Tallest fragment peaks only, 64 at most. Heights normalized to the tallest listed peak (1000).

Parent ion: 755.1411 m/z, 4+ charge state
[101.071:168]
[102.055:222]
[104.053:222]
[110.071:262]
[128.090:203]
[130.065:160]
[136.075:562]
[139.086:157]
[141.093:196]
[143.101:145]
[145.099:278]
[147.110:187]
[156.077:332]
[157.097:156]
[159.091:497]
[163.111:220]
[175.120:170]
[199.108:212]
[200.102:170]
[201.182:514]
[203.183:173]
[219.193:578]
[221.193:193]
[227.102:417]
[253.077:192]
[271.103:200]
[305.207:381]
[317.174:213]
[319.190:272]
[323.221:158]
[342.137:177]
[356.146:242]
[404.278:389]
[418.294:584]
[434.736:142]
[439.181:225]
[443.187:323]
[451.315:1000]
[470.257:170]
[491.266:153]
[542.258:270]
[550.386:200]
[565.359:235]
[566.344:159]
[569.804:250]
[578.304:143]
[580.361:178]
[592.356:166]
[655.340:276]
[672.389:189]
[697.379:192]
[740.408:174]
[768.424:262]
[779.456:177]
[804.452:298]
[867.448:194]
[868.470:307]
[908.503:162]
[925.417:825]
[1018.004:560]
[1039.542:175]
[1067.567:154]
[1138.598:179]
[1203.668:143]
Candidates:
1. [iTRAQ8plex]-VSTFEAQALQDEQQVMEAQEK[iTRAQ8plex] (firm, 99%)
Calculated monoisotopic mass: 3016.5273 Da
Precursor error: +2.7 ppm
Matched intensity: 22%
Protein match: Laminin subunit gamma-1 (C7M84_012048, A0A3R7NXU5)
Location: 1147-1167
Species: Penaeus vannamei
Order taken from the database: S2-T3, F4-E5, A6-Q7, L9-Q14, A18-Q19
Ions assigned:
101.071 → Q immonium
102.055 → E immonium
104.053 → M immonium
404.278 → b1+
451.315 → y1+
569.804 → y7++
580.361 → y2+
592.356 → b3+
779.456 → y4+
868.470 → b5+
908.503 → y5+
1039.542 → y6+
1067.567 → b7+
1138.598 → b8+

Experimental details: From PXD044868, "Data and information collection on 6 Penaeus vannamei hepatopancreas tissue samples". The sample comes from Penaeus vannamei. Sample details: material: hepatopancreas; treatment: white spot syndrome virus infection; time: 12 h post infection. Protease used: trypsin. Which instrument? Q Exactive HF.